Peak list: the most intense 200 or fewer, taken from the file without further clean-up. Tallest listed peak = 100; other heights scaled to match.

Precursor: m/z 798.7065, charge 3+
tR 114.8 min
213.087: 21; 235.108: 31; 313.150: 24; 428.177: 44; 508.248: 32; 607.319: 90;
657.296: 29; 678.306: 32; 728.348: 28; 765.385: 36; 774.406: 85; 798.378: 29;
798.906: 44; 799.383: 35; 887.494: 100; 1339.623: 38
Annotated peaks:
m/z 657.296: y5+
m/z 728.348: y6+ +A
m/z 678.306: y12++
m/z 508.248: b5+
m/z 607.319: b6+ +V
m/z 765.385: y7-CH4SO+
m/z 313.150: int(PSQ)
m/z 428.177: int(PSQD)
Sequence: AAHEVVMDSVPSQDVTAYTAM(ox)R
Chance of being right: 0.60
Observed mass: 2393.098 Da

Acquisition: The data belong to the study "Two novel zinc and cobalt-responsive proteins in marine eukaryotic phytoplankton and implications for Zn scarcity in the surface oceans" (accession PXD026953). The peptides result from digestion with trypsin. The data come from Q Exactive.